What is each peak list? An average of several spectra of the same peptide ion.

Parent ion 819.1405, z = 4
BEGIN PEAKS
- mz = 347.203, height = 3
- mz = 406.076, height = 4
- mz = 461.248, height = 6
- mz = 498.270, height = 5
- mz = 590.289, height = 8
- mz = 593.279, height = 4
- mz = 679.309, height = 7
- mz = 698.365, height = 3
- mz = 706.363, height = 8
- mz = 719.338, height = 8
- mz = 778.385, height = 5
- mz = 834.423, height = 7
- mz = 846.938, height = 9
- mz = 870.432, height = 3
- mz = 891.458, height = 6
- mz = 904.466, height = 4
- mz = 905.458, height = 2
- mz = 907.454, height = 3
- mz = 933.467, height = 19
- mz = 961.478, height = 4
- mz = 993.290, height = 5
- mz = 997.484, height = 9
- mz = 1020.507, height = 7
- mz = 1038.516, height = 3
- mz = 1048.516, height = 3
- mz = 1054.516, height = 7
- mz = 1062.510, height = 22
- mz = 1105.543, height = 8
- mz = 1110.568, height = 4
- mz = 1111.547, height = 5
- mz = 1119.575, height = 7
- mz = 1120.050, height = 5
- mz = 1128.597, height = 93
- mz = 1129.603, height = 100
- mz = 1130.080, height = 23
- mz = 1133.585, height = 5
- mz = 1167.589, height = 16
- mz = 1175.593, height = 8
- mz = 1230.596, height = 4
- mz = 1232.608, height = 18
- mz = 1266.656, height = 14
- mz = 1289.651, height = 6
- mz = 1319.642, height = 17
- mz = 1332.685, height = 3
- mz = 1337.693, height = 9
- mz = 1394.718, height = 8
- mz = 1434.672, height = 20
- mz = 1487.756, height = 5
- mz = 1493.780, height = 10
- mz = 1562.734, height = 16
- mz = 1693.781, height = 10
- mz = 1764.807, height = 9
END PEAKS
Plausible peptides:
1) M[Oxidation]DAFIQYGIVAGVQAMQDSGLEITEENATR [65%]
2) MDAFIQYGIVAGVQAM[Oxidation]QDSGLEITEENATR [25%]
Protein: 3-oxoacyl-[acyl-carrier-protein] synthase 2 (fabF, P0AAI5); Position in protein: 71-100; Species: Escherichia coli
Matched peaks under the best match: y9 1062.510; y13 1434.672; y8 933.467; y11 1232.608; y12 1319.642; y14 1562.734; y15 1693.781; y16 1764.807; y5 590.289; y6 719.338; y10 1175.593; y4 461.248; y3 347.203

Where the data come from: Sample species: Escherichia coli. Fragmented using HCD.